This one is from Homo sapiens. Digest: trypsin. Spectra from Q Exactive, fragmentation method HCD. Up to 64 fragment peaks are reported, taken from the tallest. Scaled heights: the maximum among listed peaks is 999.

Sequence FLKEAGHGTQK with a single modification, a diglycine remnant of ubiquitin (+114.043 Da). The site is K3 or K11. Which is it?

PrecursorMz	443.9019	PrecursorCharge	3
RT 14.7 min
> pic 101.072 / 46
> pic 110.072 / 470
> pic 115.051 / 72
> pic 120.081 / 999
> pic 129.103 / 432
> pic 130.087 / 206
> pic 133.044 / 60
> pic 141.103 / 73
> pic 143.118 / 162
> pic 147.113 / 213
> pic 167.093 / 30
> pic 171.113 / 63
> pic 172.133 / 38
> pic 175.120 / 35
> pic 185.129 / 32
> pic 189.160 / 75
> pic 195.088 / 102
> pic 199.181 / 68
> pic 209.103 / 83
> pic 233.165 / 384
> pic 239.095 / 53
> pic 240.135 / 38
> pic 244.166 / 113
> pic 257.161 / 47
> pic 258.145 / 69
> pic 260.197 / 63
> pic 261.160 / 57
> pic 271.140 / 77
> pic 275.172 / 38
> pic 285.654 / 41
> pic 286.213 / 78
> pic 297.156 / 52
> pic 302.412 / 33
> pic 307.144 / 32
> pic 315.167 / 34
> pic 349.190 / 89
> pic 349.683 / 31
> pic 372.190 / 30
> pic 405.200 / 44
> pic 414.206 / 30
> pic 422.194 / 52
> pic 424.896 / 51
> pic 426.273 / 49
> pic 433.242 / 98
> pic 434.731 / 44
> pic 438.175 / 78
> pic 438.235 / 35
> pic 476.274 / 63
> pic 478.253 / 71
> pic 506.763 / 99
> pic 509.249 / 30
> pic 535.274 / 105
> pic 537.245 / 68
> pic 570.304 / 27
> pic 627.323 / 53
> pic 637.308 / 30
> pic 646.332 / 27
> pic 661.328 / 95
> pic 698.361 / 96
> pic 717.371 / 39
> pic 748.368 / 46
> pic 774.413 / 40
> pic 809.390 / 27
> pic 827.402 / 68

The modified site is K3, giving FLK(gg)EAGHGTQK. K3 accounts for y1 at 147.113, y4 at 433.242 and y7 at 698.361, which K11 cannot do.

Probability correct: 99%
Fragment ions:
ion	m/z
immonium Q	101.072
immonium H	110.072
immonium F	120.081
y1-H2O	129.103
y1-NH3	130.087
y1	147.113
int GH-CO	167.093
int GH	195.088
a2	233.165
y2-H2O	257.161
y2-NH3	258.145
b2	261.160
y2	275.172
y5++	285.654
y7++	349.683
b6-NH3++	372.190
y8-H2O++	405.200
y8++	414.206
y4	433.242
y9++	535.274
y5	570.304
y6	627.323
y7	698.361
y8-H2O	809.390
y8	827.402